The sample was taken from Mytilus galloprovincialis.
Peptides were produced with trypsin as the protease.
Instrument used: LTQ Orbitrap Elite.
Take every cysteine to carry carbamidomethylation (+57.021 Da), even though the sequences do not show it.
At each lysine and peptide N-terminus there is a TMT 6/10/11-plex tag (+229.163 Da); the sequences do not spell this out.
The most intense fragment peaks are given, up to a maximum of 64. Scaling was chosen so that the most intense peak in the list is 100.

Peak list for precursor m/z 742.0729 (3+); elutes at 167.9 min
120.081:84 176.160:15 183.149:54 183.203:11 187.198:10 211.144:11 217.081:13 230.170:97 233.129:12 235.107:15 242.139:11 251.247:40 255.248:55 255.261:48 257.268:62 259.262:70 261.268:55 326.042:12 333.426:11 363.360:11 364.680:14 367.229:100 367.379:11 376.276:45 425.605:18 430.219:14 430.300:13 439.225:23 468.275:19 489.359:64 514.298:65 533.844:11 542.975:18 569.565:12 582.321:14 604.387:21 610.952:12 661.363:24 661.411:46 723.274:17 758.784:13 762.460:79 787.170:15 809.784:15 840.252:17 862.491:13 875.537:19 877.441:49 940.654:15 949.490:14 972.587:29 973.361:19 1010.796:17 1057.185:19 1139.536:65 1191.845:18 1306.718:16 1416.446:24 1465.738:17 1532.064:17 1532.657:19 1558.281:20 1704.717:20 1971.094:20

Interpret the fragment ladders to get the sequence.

The precursor ion at m/z 742.0729 carries charge 3+, so its neutral mass is 2223.197 Da.

The y ladder begins at 19.018 (water plus a proton) and is read from the C-terminus:
y1 376.276: +357.258 = K(+229.16)
y2 489.359: +113.083 = L/I
y3 604.387: +115.028 = D
y4 661.411: +57.024 = G
y5 762.460: +101.049 = T
y6 875.537: +113.077 = L/I
y7 972.587: +97.050 = P
MH+ minus the last y ion: 1251.62 = a gap (residues unknown)

Series: b; read from: N-terminus; start: a proton (1.007):
b1 367.229: +366.222 = H with the terminal +229.16
b2 514.298: +147.069 = F
b3 661.363: +147.065 = F
b5 877.441: +216.078 = a gap, perhaps D + T, or E + S
b7 1139.536: +262.095 = a gap, perhaps D + F, or M + M

From b 1139.536, y 972.587 and the neutral mass: 113.09 = L/I

The steps fix HFF(216.078 Da)(262.095 Da)LPLTGDLK, where a mass stands for residues that they leave open. I and L are not distinguished.

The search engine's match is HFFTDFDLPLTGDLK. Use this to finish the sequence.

TD weighs 216.075, for the gap of 216.078.
FD weighs 262.095, for the gap of 262.095.
Calculated mass 2223.198 Da; observed 2223.197 Da.

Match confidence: 0.99
Labelled peaks:
y1+ 376.276
y2+ 489.359
y3+ 604.387
y4+ 661.411
y5+ 762.460
y6+ 875.537
y7+ 972.587
b1+ 367.229
b2+ 514.298
b3+ 661.363
b5+ 877.441
b5++ 439.225
b7+ 1139.536
b5-H2O++ 430.219
Imm-F 120.081
cleaved tag 230.170